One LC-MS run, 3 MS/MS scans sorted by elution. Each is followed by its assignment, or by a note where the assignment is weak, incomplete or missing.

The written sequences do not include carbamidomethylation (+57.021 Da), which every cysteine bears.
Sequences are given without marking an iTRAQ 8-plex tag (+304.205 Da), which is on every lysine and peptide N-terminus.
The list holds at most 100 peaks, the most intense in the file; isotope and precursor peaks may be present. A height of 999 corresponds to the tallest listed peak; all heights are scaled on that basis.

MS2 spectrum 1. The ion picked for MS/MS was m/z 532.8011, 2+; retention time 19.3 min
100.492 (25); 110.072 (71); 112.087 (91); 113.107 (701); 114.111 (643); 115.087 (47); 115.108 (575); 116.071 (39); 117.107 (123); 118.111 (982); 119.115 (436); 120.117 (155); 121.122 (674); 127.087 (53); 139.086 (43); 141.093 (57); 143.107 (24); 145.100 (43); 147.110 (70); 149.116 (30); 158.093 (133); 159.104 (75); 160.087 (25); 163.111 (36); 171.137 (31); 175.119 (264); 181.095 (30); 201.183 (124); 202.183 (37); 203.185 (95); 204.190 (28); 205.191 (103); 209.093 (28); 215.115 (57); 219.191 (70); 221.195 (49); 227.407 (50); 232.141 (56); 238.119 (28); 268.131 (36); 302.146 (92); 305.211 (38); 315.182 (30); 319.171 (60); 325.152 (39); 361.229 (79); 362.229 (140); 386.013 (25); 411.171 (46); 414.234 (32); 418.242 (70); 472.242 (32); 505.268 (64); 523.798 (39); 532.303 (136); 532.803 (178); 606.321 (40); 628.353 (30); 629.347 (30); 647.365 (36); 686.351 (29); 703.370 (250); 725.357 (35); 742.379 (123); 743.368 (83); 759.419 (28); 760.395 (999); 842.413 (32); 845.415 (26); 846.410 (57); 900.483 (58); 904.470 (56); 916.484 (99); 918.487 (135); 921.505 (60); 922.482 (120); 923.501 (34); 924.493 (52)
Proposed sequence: GPTSVSGR (98%)
Calculated mass: 1063.5929 Da | Measured neutral mass: 1063.588 Da | Stretches of unproven order: none
Fragment annotation: 175.119 y1+, 232.141 y2+, 319.171 y3+, 418.242 y4+, 505.268 y5+, 606.321 y6+, 703.370 y7+, 362.229 b1+, 647.365 b4+, 158.093 y1-NH3+, 215.115 y2-NH3+, 302.146 y3-NH3+, 686.351 y7-NH3+, 629.347 b4-H2O+, 523.798 p-H2O++, 532.803 p++, 472.242 int PTSVS, 112.087 imm R-NH3, 305.211 tag ion, 113.107 tag reporter, 114.111 tag reporter, 115.108 tag reporter, 117.107 tag reporter, 118.111 tag reporter, 119.115 tag reporter, 120.117 tag reporter, 121.122 tag reporter

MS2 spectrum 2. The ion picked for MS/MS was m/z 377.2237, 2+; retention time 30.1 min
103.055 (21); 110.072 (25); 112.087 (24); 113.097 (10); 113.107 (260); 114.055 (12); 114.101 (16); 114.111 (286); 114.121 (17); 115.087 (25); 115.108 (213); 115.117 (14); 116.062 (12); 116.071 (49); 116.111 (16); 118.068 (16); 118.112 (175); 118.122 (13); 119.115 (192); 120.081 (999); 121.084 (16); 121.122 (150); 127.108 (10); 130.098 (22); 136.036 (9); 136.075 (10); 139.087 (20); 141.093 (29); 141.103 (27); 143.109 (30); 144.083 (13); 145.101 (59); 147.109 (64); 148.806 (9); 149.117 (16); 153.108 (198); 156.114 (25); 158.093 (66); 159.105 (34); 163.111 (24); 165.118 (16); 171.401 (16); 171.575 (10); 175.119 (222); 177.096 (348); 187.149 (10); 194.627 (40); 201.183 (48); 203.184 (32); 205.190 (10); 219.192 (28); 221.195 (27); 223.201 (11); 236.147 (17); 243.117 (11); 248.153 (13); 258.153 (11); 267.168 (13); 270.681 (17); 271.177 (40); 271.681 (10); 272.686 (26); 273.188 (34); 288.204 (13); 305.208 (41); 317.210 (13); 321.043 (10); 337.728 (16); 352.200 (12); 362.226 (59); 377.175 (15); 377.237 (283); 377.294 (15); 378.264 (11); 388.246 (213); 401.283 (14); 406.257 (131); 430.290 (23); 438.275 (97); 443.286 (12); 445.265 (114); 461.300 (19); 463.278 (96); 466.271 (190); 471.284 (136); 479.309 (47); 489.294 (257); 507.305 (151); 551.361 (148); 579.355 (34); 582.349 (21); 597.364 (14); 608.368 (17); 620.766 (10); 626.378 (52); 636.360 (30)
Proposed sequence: no peptide assigned
Measured neutral mass: 752.433 Da

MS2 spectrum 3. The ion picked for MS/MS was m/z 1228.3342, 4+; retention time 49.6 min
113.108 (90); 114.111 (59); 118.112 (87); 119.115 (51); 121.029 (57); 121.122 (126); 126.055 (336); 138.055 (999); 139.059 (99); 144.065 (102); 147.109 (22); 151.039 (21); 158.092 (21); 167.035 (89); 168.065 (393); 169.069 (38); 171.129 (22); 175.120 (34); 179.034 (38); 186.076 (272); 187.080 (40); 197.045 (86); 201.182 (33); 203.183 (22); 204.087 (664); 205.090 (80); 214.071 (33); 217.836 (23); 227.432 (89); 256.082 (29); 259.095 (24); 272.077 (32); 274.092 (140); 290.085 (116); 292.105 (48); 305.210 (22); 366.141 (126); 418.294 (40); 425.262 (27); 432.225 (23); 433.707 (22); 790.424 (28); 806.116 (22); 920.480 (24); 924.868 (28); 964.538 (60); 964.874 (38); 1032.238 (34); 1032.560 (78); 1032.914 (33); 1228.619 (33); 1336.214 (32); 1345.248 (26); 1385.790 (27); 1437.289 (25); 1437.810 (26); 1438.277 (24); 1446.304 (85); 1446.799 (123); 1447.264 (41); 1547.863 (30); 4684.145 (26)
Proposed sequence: unassigned
Measured neutral mass: 4909.308 Da

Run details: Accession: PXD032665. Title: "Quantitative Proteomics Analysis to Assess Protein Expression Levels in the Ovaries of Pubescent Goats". In terms of species, the sample is from Capra hircus. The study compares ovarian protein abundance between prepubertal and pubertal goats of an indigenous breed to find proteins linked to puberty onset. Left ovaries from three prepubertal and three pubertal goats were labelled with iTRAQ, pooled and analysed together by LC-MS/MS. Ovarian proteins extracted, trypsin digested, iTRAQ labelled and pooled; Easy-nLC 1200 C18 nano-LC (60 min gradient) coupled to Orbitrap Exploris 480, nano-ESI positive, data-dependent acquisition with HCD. Recorded for this sample: strain: Anhui white goat; material: ovary; itraq mix: prepubertal and pubertal ovaries. The proteins were cleaved with trypsin.